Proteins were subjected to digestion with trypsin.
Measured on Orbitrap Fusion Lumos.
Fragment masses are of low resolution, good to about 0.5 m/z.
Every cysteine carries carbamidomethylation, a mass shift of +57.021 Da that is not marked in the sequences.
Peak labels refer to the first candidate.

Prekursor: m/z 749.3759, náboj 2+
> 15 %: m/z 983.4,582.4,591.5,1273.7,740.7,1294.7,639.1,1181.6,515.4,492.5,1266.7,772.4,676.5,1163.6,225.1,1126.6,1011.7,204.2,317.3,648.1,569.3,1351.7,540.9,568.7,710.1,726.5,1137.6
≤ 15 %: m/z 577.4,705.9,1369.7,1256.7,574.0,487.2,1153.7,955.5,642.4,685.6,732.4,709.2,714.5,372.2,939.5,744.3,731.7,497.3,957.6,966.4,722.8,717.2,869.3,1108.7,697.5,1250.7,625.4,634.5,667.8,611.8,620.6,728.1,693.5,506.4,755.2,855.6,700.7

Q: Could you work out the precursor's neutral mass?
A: It comes to 1496.737 Da, via (m/z − 1.00728) × 2.

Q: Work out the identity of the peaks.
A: 204.2 (y2); 225.1 (b2); 317.3 (y3); 372.2 (b3); 487.2 (b4); 492.5 (b8 2+); 506.4 (y9 2+); 515.4 (y5); 540.9 (b9 2+); 582.4 (b10-H2O 2+); 591.5 (b10 2+); 625.4 (b5-H2O); 648.1 (b11 2+); 676.5 (b12 2+); 705.9 (y12 2+); 726.5 (y7); 740.7 (precursor-H2O 2+); 744.3 (a6); 772.4 (b6); 855.6 (y8); 869.3 (b7); 955.5 (a8); 966.4 (b8-NH3); 983.4 (b8); 1011.7 (y9); 1108.7 (y10-H2O); 1126.6 (y10); 1163.6 (b10-H2O); 1181.6 (b10); 1256.7 (y11-NH3); 1266.7 (a11); 1273.7 (y11); 1294.7 (b11); 1351.7 (b12)

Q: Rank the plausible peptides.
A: SHFDREPNPTLGK (99%)

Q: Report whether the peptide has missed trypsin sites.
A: Number missed: 1, directly after R5.